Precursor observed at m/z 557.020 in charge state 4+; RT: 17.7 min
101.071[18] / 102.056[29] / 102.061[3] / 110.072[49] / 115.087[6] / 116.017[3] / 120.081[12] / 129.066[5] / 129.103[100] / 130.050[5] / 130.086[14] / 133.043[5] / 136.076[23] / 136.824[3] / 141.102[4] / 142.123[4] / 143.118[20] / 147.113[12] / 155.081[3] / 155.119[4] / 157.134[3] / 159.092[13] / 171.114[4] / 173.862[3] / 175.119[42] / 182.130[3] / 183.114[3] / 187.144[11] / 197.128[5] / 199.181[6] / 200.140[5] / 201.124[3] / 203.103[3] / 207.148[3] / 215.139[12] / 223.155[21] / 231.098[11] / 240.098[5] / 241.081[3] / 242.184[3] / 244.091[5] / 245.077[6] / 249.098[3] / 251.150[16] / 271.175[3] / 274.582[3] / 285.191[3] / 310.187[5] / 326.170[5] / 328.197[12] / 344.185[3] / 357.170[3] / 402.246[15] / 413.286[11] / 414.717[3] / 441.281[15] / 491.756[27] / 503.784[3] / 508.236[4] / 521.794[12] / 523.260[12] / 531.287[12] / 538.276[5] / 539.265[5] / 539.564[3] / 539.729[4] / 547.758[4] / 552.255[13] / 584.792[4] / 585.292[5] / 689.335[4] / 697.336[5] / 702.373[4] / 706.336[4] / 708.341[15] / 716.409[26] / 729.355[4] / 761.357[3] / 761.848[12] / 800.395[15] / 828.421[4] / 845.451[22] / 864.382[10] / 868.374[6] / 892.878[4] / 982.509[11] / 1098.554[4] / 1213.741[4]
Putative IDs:
  KAAGIDEQ(+0.98)ENWHEGKENIR [0.80]
  KAAGIDEQEN(+0.98)WHEGKENIR [0.15]
Source protein: Cytosol aminopeptidase (LAP3, P28838) | Residues: 104-122 | Precursor neutral mass: 2224.051 Da
What each peak is, assuming the first:
110.07  imm H
175.12  y1
102.06  imm E
491.76  y8++
716.41  y6
845.45  y7
441.28  b5
402.25  y3
159.09  imm W
761.85  y12-H2O++
328.20  b4
531.29  y4
982.51  y8
413.29  a5
585.29  y9++ isotope
697.34  y11-H2O++
200.14  b2
310.19  b4-H2O
584.79  y9++
892.88  y14++
706.34  y11++
828.42  y7-NH3
271.18  b3
183.11  b2-NH3
414.72  y7-NH3++
182.13  b2-H2O

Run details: Taxonomy: Homo sapiens. Experimental condition: material: breast tissue section, tumor-distant; clinical group: breast adenocarcinoma; method: label-free LC-MS/MS, Q Exactive. The digestion used trypsin. The experiment used HCD for fragmentation.